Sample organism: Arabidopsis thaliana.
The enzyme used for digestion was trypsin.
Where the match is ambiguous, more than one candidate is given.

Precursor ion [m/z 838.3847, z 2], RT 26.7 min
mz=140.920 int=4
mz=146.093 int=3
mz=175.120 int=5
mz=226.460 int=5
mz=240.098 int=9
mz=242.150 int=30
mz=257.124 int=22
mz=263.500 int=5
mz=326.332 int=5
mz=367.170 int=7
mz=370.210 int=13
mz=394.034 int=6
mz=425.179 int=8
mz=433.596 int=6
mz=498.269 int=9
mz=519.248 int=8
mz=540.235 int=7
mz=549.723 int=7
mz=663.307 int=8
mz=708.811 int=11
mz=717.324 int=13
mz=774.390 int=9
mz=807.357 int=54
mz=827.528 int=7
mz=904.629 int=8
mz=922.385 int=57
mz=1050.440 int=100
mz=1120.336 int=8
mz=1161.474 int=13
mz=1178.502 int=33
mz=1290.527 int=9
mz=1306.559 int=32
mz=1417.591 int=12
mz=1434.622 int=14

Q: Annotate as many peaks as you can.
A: y11 (1050.440) | y9 (922.385) | y8 (807.357) | y12 (1178.502) | y13 (1306.559) | b2 (242.150) | int QQ (257.124) | y14 (1434.622) | b3 (370.210) | y12-NH3 (1161.474) | y14-NH3 (1417.591) | y14-H2O²⁺ (708.811) | b4 (498.269) | y4 (519.248) | y6 (663.307) | y1 (175.120)

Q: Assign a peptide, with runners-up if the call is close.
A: LQQQQGADGSGSTNER, very high, 99%

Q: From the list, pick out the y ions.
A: y1, y4, y6, y8, y9, y11, y12, y13 and y14.

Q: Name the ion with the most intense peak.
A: Ion: y11. m/z: 1050.440. Corresponds to the last 11 residues (GADGSGSTNER), charge 1+.

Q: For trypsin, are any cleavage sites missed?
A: None.